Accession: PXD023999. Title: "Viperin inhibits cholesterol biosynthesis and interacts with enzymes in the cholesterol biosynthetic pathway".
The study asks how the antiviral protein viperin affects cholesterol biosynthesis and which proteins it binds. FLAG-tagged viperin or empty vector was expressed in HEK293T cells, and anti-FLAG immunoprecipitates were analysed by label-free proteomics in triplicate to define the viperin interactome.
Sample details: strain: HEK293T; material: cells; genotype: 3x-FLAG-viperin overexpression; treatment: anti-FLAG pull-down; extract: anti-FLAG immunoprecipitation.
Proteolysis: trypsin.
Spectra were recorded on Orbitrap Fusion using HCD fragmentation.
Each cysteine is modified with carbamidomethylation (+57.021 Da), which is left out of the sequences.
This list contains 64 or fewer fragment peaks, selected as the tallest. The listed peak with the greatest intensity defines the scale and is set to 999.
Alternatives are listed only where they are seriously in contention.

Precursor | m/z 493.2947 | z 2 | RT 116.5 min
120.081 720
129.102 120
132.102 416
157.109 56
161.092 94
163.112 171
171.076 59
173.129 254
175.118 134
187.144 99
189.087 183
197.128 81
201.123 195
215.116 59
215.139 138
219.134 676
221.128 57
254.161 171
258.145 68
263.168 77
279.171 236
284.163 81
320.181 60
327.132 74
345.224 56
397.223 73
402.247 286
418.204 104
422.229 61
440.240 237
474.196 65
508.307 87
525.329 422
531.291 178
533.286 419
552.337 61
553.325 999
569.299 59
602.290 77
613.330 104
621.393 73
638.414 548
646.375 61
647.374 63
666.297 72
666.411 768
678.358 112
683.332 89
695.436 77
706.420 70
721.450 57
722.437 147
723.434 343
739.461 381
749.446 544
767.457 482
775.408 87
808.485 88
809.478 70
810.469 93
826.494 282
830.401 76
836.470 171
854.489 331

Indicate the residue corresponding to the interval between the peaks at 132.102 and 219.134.
Subtraction gives 87.032, which matches the residue mass of serine (S) (87.032).

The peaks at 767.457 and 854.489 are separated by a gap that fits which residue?
The separation is 87.032, consistent with serine (S) at residue mass 87.032.

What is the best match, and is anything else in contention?
RPWILTSL
Confidence: 99%

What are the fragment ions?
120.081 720 ?
129.102 120 ?
132.102 416 y1
157.109 56 ?
161.092 94 int. TS-CO
163.112 171 ?
171.076 59 int. TS-H2O
173.129 254 ?
175.118 134 ?
187.144 99 int. LT-CO
189.087 183 int. TS
197.128 81 int. LT-H2O
201.123 195 y2-H2O
215.116 59 ?
215.139 138 int. LT
219.134 676 y2
221.128 57 ?
254.161 171 b2
258.145 68 ?
263.168 77 ?
279.171 236 ?
284.163 81 ?
320.181 60 y3
327.132 74 ?
345.224 56 ?
397.223 73 int. PWI
402.247 286 ?
418.204 104 ?
422.229 61 b3-H2O
440.240 237 b3
474.196 65 ?
508.307 87 ?
525.329 422 a4
531.291 178 ?
533.286 419 ?
552.337 61 ?
553.325 999 b4
569.299 59 ?
602.290 77 ?
613.330 104 ?
621.393 73 ?
638.414 548 a5
646.375 61 ?
647.374 63 ?
666.297 72 ?
666.411 768 b5
678.358 112 ?
683.332 89 ?
695.436 77 ?
706.420 70 ?
721.450 57 ?
722.437 147 ?
723.434 343 ?
739.461 381 a6
749.446 544 b6-H2O
767.457 482 b6
775.408 87 ?
808.485 88 ?
809.478 70 ?
810.469 93 ?
826.494 282 a7
830.401 76 ?
836.470 171 b7-H2O
854.489 331 b7

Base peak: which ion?
The ion at m/z 553.325 is b4, corresponding to the first 4 residues (RPWI), charge 1+.

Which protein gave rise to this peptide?
Coatomer subunit alpha (COPA, P53621), residues 21 to 28.